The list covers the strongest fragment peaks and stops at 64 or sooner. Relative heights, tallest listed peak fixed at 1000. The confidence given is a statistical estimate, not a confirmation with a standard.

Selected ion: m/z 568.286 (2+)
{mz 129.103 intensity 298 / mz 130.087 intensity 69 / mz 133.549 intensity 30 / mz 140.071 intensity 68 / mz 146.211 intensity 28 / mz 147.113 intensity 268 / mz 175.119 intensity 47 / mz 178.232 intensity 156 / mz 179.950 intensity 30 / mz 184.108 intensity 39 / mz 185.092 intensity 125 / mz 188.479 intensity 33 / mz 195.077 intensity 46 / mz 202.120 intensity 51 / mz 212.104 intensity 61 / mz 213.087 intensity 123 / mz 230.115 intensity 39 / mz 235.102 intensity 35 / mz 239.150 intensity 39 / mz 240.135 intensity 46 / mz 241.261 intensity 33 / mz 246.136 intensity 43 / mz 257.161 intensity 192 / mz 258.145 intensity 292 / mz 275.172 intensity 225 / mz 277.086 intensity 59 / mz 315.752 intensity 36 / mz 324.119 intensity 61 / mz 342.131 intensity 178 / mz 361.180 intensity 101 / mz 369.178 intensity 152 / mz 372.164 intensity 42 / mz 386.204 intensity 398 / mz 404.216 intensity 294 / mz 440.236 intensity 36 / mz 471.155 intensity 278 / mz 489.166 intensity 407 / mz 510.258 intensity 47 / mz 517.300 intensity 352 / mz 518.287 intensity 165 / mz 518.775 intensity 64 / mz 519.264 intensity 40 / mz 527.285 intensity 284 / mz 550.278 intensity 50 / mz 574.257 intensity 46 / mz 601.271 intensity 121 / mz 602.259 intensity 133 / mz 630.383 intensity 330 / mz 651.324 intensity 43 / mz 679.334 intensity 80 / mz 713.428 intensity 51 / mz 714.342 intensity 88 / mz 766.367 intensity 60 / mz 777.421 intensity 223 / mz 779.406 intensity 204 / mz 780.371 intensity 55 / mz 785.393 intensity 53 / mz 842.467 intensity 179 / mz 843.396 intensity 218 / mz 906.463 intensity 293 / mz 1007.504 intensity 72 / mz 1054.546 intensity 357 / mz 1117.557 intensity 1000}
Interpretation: QTEM[Oxidation]LLEQK (more likely than not); QTEM[Oxidation]IIEQK (less likely)
Precursor neutral mass: 1134.557 Da
Annotation (top candidate): 129.103: y1-H2O | 130.087: y1-NH3 | 147.113: y1 | 202.120: a2 | 212.104: b2-H2O | 213.087: b2-NH3 | 230.115: b2 | 257.161: y2-H2O | 258.145: y2-NH3 | 275.172: y2 | 277.086: EM[Oxidation] internal | 342.131: b3-NH3 | 386.204: y3-H2O | 404.216: y3 | 489.166: b4-NH3 | 517.300: y4 | 601.271: b5-H2O | 630.383: y5 | 777.421: y6 | 842.467: y7-CH4SO | 843.396: b7-H2O | 906.463: y7 | 1007.504: y8

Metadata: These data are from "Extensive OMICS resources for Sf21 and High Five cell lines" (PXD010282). The study covers Spodoptera frugiperda and Trichoplusia ni. The peptides result from digestion with trypsin. Where isotope peaks gave a fragment's charge, it was converted to its singly charged m/z.